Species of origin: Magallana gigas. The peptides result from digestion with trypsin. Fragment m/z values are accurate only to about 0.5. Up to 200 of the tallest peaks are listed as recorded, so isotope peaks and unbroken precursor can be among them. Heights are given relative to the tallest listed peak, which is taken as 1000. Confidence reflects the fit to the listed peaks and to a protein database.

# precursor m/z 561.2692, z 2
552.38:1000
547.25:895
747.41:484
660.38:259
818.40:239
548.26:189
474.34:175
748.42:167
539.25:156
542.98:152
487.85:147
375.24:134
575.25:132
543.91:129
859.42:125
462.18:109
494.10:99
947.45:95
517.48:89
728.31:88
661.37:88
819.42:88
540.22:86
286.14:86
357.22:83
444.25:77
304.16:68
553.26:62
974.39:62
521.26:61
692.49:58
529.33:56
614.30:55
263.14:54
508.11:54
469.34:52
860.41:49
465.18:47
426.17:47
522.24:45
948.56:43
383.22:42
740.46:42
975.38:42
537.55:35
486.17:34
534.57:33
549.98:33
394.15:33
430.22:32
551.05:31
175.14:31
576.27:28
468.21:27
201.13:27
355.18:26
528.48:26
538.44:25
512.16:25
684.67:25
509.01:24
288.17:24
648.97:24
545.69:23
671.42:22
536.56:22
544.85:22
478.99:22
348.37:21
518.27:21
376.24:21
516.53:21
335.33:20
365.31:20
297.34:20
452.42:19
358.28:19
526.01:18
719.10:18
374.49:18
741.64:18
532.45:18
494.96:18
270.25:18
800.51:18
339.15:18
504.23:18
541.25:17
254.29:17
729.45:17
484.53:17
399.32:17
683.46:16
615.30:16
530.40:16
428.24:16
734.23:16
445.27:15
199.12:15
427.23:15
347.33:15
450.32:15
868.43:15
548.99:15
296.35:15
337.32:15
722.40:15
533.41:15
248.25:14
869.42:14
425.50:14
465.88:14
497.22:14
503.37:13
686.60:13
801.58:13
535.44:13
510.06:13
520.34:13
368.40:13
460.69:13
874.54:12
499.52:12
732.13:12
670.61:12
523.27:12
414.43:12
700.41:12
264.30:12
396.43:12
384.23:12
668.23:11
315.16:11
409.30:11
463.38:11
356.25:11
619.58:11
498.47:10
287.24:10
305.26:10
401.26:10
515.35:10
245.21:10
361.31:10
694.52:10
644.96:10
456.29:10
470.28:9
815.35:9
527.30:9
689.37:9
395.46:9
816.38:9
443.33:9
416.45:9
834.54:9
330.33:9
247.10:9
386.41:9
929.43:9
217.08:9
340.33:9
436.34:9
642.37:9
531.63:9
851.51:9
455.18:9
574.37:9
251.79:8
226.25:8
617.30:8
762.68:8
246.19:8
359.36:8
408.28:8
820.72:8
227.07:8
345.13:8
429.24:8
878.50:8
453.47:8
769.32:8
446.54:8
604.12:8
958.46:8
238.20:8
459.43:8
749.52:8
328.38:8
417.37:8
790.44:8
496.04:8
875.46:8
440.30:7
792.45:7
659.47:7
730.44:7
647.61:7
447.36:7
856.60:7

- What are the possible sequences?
  SSEASLPDSTK
Confidence in the match: very strong

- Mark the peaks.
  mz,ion
547.25,y5
660.38,y6
747.41,y7
818.40,y8
947.45,y9
474.34,y9²⁺
175.14,b2
304.16,b3
375.24,b4
462.18,b5
575.25,b6
529.33,y5-H2O
286.14,b3-H2O
357.22,b4-H2O
444.25,b5-H2O
552.38,parent-H2O²⁺
358.28,b4-H2O isotope
376.24,b4 isotope
445.27,b5-H2O isotope
463.38,b5 isotope
530.40,y5-H2O isotope
548.26,y5 isotope
576.27,b6 isotope
661.37,y6 isotope
748.42,y7 isotope
819.42,y8 isotope
948.56,y9 isotope